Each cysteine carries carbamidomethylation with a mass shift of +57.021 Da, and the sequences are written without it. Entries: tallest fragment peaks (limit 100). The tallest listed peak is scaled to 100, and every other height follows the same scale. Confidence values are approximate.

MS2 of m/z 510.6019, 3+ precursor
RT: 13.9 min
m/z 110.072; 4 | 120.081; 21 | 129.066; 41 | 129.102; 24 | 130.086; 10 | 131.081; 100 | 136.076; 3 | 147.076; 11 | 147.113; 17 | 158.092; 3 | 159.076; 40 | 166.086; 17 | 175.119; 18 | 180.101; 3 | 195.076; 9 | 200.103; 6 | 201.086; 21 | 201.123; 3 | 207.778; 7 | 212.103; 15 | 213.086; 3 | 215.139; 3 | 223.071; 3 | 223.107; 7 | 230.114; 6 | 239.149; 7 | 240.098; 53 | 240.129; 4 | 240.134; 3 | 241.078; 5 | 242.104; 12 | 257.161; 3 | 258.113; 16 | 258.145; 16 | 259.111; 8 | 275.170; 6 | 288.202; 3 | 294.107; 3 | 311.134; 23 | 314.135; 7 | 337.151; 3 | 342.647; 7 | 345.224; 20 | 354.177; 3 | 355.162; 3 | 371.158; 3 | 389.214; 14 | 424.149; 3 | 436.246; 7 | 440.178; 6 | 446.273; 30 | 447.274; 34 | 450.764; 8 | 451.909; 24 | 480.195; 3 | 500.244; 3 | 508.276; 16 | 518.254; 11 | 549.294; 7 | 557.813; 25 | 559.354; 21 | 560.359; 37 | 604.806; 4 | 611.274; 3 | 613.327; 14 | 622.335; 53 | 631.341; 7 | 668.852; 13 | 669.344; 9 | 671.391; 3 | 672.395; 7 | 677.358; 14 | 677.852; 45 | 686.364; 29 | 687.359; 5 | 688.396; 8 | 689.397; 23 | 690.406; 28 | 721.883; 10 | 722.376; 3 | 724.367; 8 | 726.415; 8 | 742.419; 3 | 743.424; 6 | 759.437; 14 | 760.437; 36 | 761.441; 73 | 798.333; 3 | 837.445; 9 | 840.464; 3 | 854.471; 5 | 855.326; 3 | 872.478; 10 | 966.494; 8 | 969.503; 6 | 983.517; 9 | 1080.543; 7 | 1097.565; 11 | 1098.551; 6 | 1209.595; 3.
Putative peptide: SAQEVDRILENQK
P(correct): 50%
Not ruled out: SAQEVDRLLENQK (confidence 50%)
Peak identities, taking the likeliest candidate: 129.10 [y1-H2O], 130.09 [y1-NH3], 131.08 [a2], 147.11 [y1], 159.08 [b2], 257.16 [y2-H2O], 258.15 [y2-NH3], 275.17 [y2], 389.21 [y3], 450.76 [y7(2+)], 500.24 [y4-H2O], 508.28 [y8(2+)], 518.25 [y4], 549.29 [y9-NH3(2+)], 557.81 [y9(2+)], 613.33 [y5-H2O], 622.34 [y10(2+)], 631.34 [y5], 677.36 [y11-H2O(2+)], 677.85 [y11-NH3(2+)], 686.36 [y11(2+)], 721.88 [y12(2+)], 726.42 [y6-H2O]

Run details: The peptides result from digestion with trypsin. Acquisition: HCD on Q Exactive HF.